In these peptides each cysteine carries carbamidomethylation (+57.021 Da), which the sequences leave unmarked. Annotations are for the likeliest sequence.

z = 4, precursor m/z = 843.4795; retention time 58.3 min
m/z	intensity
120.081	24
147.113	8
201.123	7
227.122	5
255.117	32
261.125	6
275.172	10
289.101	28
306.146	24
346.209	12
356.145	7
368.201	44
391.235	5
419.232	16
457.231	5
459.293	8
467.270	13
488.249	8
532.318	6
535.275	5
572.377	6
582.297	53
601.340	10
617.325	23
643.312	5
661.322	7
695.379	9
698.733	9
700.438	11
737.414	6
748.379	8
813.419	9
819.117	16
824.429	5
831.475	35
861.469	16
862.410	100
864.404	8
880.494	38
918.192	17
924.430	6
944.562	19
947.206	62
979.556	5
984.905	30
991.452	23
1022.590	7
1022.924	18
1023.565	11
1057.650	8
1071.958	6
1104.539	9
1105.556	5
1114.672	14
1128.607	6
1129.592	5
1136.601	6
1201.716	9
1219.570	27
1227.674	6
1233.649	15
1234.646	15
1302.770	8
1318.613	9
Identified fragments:
| m/z | ion |
|---|---|
| 698.733 | y19+++ |
| 819.117 | y22+++ |
| 880.494 | y24+++ |
| 918.192 | y25+++ |
| 947.206 | y26+++ |
| 984.905 | y27+++ |
| 1022.590 | y28+++ |
| 306.146 | b3 |
| 419.232 | b4 |
| 532.318 | b5 |
| 601.340 | b6-H2O |
| 391.235 | a4 |
| 120.081 | imm F |
| 1022.924 | y28+++ isotope |
Sequence: SAFLLSILAFVDMVARPSMGLVANTKPIRPR [uncertain, 60%]; or something else [uncertain, 40%]
Measured neutral mass: 3369.889 Da

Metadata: The biological material was derived from Homo sapiens. Digestion of the proteins employed trypsin. Peptides were fragmented with HCD.